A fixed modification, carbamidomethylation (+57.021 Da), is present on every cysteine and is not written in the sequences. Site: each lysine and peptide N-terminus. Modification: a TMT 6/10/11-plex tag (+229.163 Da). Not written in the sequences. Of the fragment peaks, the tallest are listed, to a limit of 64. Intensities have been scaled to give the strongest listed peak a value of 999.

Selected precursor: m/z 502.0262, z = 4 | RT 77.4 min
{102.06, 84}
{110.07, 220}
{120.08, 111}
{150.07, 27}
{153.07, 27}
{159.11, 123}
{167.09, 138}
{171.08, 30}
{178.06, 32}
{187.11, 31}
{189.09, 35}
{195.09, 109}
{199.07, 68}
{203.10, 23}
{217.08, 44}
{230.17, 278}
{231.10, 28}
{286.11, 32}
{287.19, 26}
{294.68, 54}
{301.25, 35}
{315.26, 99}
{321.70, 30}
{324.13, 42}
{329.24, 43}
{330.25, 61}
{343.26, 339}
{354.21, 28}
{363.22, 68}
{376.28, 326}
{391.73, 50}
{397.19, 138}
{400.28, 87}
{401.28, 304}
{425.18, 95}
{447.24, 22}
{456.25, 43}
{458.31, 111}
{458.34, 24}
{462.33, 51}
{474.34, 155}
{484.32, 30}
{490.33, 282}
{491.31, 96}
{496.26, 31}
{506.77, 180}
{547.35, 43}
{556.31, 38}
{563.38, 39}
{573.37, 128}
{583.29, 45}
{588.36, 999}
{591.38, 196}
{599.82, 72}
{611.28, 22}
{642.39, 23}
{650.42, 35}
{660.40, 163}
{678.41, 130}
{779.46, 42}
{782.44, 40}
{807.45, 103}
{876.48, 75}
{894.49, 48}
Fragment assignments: 376.28 y1 +K, 491.31 y2 +D, 588.36 y3 +P, 294.68 y3++, 363.22 y4++ +H, 782.44 y5 +G, 391.73 y5++, 456.25 y6++ +E, 506.77 y7++ +T, 556.31 y8++ +V, 599.82 y9++ +S, 343.26 b1 +L, 490.33 b2 +F, 591.38 b3 +T, 678.41 b4 +S, 807.45 b5 +E, 894.49 b6 +S, 354.21 y4-H2O++, 447.24 y6-H2O++, 573.37 b3-H2O, 660.40 b4-H2O, 876.48 b6-H2O, 315.26 a1, 462.33 a2, 563.38 a3, 650.42 a4, 779.46 a5, 159.11 int(SV-CO), 167.09 int(GH-CO), 171.08 int(TS-H2O), 187.11 int(SV), 189.09 int(TS), 195.09 int(GH), 199.07 int(SE-H2O), 203.10 int(TE-CO), 217.08 int(SE), 231.10 int(TE), 324.13 int(EGH), 425.18 int(TEGH), 102.06 Imm-E, 110.07 Imm-H, 120.08 Imm-F, 230.17 tag ion
Best candidate: LFTSESVTEGHPDK
ID confidence: 99%
Modifications: only the fixed ones; Chemical formula: C83[13C]8H143N19[15N]2O29; Monoisotopic mass: 2004.0570 Da; Mass error: +9.3 ppm; Cleavages seen: 13 of 13; Protein's organism: Desulfitobacterium hafniense

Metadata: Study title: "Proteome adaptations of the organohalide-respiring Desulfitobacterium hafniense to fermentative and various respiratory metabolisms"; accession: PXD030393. Derived from Desulfitobacterium hafniense DCB-2. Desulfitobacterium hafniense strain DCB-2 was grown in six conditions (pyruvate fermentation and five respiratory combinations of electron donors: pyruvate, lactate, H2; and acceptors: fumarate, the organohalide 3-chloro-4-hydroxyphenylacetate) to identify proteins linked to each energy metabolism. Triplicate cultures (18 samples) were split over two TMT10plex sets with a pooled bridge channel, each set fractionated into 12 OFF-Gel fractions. Sample conditions: strain: DCB-2; material: cells; extract: OFF-Gel peptide fraction; fraction: 02. The protein sample was treated with trypsin for digestion. Setup: Orbitrap Fusion Lumos, HCD.